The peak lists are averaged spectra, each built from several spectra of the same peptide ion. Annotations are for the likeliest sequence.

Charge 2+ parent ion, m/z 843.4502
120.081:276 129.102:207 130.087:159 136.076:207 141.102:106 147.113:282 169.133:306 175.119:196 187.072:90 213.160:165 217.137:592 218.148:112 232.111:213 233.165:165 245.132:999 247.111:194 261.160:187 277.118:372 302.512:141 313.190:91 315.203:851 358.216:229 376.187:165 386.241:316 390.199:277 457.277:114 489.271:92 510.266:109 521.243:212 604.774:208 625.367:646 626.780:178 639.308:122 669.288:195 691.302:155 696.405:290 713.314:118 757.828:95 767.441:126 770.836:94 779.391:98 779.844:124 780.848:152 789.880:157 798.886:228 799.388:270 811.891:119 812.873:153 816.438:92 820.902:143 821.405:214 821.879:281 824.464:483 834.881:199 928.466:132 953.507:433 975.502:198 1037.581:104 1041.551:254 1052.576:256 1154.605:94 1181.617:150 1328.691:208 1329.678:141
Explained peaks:
Imm-F 120.081
y1-H2O 129.102
y1-NH3 130.087
y1 147.113
int EG 187.072
a2 217.137
y2 218.148
int IF-CO 233.165
b2 245.132
int IF 261.160
int FE 277.118
y3 315.203
b3 358.216
int FEV 376.187
y4 386.241
int IFE 390.199
y5 457.277
int IFEV 489.271
int MIFE 521.243
y7 625.367
y8 696.405
y9 767.441
y10 824.464
y11 953.507
y12 1052.576
y13 1181.617
y14 1328.691
y14 isotope 1329.678
Top hit: IMIFEVEGAAPAAAPAK
Estimated confidence: very strong, 99%
Alternatives: none
Mods: none
Formula: C77H124N18O22S
Calculated mass: 1684.8858 Da
Matched intensity: 59%
Cleavages seen: 14 of 16
Protein match: Dihydrolipoyllysine-residue acetyltransferase component of pyruvate dehydrogenase complex (aceF, P06959)
Position in protein: 275-291
Order not fixed by the main ion series: I1-M2, P11-A12

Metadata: Taxonomy: Escherichia coli. Fragmentation method: HCD.